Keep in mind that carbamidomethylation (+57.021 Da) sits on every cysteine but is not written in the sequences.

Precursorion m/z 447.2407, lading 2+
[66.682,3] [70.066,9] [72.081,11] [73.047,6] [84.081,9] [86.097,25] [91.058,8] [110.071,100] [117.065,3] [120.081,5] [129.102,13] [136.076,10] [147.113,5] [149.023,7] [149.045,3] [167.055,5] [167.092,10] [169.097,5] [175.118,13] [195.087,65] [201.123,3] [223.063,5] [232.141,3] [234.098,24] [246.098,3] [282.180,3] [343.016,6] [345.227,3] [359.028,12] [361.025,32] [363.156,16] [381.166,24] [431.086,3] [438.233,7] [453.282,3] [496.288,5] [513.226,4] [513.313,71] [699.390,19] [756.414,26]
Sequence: HGWPAIGR
Estimated confidence: 0.99
Alternative assignments: n/a
Theoretical neutral mass: 892.4668 Da; Matched intensity: 69%; Bonds covered: 6 of 7; Species: Bacillus atrophaeus; Neutral mass: 892.467 Da
Assignments: 70.066 immonium P, 86.097 immonium L/I, 110.071 immonium H, 167.092 a2, 169.097 internal-PA, 175.118 y1, 195.087 b2, 232.141 y2, 282.180 internal-PAI, 345.227 y3, 363.156 b3-H2O, 381.166 b3, 438.233 p-H2O++, 496.288 y5-NH3, 513.313 y5, 699.390 y6, 756.414 y7

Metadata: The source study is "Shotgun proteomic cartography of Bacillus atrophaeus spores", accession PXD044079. The biological source of the sample is Bacillus atrophaeus ATCC 9372. The sample: strain: ATCC 9372; material: spores; extract: SDS-PAGE single band, trypsin digest. Enzymatic digestion was performed using trypsin. Instrument | Q Exactive HF.